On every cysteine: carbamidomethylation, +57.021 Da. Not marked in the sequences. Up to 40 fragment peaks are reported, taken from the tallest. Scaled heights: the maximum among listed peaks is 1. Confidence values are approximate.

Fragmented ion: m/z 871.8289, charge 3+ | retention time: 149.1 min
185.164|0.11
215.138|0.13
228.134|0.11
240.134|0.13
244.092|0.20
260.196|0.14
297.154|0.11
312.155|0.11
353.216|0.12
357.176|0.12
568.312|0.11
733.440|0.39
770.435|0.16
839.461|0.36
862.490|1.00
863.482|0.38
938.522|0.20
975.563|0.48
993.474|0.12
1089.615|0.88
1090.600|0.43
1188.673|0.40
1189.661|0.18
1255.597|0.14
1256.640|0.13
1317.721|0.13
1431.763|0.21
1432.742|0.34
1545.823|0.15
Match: VSQASLLASVIINEVNIESTATLLK (strong)
Modifications: none
Elemental formula: C115H201N29O39
Precursor error: +0.5 ppm
Share of listed intensity explained: 69%
Cleavages seen: 9 of 24
From protein: Trk system potassium uptake protein TrkA (IGS65_000925, A0AAX1K3D4)
Location: 119-143
Precursor neutral mass: 2612.465 Da
Order not fixed by the main ion series: V1-A8, S9-I12, S19-L23, L24-K25
Explained peaks:
m/z 215.138: int TL
m/z 228.134: int IN
m/z 244.092: int NE
m/z 260.196: y2+
m/z 297.154: b3-H2O+
m/z 357.176: int INE
m/z 568.312: b6-H2O+
m/z 733.440: y7+
m/z 770.435: b8+
m/z 839.461: b9-H2O+
m/z 862.490: y8+
m/z 938.522: b10-H2O+
m/z 975.563: y9+
m/z 1089.615: y10+
m/z 1188.673: y11+
m/z 1317.721: y12+
m/z 1431.763: y13+

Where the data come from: The sample was prepared from Streptococcus mutans serotype C. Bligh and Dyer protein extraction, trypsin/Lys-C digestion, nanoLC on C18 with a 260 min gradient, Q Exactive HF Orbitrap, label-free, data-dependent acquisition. The enzyme used for digestion was trypsin. Tandem mass spectra were obtained on Q Exactive HF.